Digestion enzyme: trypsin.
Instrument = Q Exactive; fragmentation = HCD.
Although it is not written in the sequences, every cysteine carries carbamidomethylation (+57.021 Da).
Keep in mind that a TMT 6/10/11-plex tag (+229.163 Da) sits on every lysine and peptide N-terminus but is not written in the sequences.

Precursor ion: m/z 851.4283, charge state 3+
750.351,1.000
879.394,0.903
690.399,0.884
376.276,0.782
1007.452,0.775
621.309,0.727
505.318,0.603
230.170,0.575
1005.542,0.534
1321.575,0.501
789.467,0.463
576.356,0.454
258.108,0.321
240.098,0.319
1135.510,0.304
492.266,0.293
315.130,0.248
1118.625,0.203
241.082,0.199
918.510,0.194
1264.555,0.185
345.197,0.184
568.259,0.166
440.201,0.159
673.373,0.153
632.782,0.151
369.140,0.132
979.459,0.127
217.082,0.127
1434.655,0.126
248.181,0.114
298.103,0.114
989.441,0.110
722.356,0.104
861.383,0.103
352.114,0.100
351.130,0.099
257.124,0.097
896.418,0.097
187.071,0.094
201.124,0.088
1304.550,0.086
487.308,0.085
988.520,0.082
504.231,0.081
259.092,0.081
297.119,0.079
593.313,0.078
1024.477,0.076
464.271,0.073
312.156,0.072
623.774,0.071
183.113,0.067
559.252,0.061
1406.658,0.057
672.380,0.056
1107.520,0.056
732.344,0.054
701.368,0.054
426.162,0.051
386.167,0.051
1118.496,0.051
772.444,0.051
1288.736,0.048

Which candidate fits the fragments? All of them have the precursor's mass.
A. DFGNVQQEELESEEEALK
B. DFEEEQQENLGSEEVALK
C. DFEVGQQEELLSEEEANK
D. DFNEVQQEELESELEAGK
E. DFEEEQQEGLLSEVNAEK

The answer is DFEEEQQEGLLSEVNAEK, option E.

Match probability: 99%
Peak assignments:
y1 376.276
y2 505.318
y3 576.356
y4 690.399
y5 789.467
y6 918.510
y7 1005.542
y8 1118.625
y10 1288.736
b1 345.197
b2 492.266
b3 621.309
b4 750.351
b5 879.394
b6 1007.452
b7 1135.510
b8 1264.555
b9 1321.575
b10 1434.655
y2-H2O 487.308
y4-NH3 673.373
y5-NH3 772.444
y7-NH3 988.520
b4-H2O 732.344
b5-H2O 861.383
b6-H2O 989.441
b9-NH3 1304.550
a2 464.271
a3 593.313
a4 722.356
a6 979.459
a7 1107.520
a10 1406.658
LS-H2O internal 183.113
EG internal 187.071
LS internal 201.124
SE internal 217.082
EQ-H2O internal 240.098
EE-H2O internal 241.082
QQ internal 257.124
EQ internal 258.108
EE internal 259.092
QEG-H2O internal 297.119
QEG internal 315.130
EQQ internal 386.167
intact tag 230.170